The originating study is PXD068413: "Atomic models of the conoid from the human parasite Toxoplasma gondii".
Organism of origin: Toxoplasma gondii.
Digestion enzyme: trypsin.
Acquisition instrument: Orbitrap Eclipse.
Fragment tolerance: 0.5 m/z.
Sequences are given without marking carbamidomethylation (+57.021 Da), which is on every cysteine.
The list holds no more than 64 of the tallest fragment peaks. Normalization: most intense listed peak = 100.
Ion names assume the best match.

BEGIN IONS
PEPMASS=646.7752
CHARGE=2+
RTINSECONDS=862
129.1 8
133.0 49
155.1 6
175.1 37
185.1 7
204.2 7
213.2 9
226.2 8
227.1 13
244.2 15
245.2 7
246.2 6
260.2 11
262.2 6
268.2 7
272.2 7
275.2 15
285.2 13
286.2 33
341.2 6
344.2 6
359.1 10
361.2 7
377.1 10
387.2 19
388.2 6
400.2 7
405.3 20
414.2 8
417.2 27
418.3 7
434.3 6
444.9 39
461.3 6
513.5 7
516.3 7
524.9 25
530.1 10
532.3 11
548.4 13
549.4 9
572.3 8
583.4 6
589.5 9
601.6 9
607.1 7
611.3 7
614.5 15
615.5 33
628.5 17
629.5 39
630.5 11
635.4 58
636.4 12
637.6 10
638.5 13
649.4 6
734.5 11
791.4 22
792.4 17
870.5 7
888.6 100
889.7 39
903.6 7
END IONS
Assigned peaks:
129.1 y1-H2O
204.2 y2
227.1 b2-H2O
275.2 y3
377.1 a3
387.2 b3-H2O
388.2 b3-H2O M+1
405.3 b3
444.9 y10^2
461.3 y5
524.9 y11^2
548.4 y6
635.4 y7
636.4 y7 M+1
734.5 y8
791.4 y9
870.5 y10-H2O
888.6 y10
889.7 y10 M+1
Sequence: EDCPGVSSADAGK, confident, 99%
Elemental formula: C50H81N15O23S
Calculated mass: 1291.5350 Da
Mass error: +0.6 ppm
Explained intensity: 43%
Backbone bonds with an ion: 9 of 12
From protein: Cytosolic Fe-S cluster assembly factor NUBP1 homolog (TGME49_280730, A0A125YQ56)
Protein positions: 110-122
Measured neutral mass: 1291.536 Da